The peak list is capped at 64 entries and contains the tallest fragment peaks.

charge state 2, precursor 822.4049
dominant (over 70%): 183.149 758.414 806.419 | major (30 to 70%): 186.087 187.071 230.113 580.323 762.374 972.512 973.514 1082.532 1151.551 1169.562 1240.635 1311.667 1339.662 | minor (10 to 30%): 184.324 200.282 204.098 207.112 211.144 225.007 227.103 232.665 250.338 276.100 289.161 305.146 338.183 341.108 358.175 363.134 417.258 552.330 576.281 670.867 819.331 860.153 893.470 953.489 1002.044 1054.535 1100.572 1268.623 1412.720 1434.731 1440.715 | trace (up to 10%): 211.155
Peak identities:
- 204.098: y2
- 305.146: y3
- 417.258: b3
- 580.323: b4
- 806.419: b6
- 953.489: b7
- 1082.532: b8
- 1169.562: b9
- 1268.623: b10
- 1339.662: b11
- 1440.715: b12
- 186.087: y2-H2O
- 187.071: y2-NH3
- 358.175: y4-H2O
- 1151.551: b9-H2O
- 576.281: b9-H2O²⁺
- 552.330: a4
- 1054.535: a8
- 1240.635: a10
- 1311.667: a11
- 1412.720: a12
Top hit: RIFYPEFESVATQG - 99%
Modified residues: none | Elemental formula: C76H110N18O23 | Monoisotopic mass: 1642.7991 Da | Error: -2.4 ppm | Matched intensity: 52% | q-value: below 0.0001 | Protein: TIGR00282 family metallophosphoesterase (CT0357, Q8KFG9) | Protein positions: 260-273 | Taxon: Chlorobaculum tepidum | Precursor neutral mass: 1642.795 Da
Probable second peptide in the scan: QNDVSQM[Oxidation]PIVSFGAPIGSISENR, charge 3, m/z 821.40; its peaks: y2 289.161, y7 762.374, b7 819.331, y9 972.512, y11 1100.572

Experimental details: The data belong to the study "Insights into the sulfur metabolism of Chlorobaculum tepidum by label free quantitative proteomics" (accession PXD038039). Source organism: Chlorobaculum tepidum TLS. Conditions of this sample: material: whole cell lysate; time: 40 hours post incubation. The protease used was trypsin. Fragmentation used: HCD.